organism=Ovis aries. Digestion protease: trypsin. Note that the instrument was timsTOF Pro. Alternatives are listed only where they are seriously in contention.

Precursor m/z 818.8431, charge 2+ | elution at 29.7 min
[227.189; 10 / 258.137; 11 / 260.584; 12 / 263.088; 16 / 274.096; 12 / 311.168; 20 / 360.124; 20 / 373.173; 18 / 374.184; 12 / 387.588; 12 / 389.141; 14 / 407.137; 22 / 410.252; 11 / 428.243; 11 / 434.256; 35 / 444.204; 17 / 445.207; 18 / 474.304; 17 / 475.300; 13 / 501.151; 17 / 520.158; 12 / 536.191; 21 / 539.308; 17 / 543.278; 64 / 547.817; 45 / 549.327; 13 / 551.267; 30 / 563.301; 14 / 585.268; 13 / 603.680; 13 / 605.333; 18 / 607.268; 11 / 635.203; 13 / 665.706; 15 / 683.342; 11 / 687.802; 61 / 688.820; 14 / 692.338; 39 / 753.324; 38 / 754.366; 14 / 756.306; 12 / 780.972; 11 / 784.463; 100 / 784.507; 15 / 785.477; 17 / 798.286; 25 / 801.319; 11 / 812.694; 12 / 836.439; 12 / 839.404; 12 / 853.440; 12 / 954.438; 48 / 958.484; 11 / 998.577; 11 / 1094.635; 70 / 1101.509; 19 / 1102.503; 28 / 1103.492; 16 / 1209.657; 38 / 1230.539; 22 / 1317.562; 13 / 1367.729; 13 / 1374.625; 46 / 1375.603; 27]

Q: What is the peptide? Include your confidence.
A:
1. MMGSEFDFEEMKR, probability 0.99

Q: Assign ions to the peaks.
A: 263.09 b2; 407.14 b4; 434.26 y3; 536.19 b5; 563.30 y4; 607.27 y9-NH3 2+; 687.80 y11 2+; 692.34 y5; 753.32 y12 2+; 798.29 b7; 839.40 y6; 954.44 y7; 1101.51 y8; 1230.54 y9; 1317.56 y10; 1374.63 y11
Apparently also in the isolation window: VAVSADPNVPNVVVTR, charge 2, m/z 818.95; its peaks: 474.30 y4; 543.28 b6; 784.46 y7; 853.44 b9; 1094.64 y10; 1209.66 y11; 1367.73 y13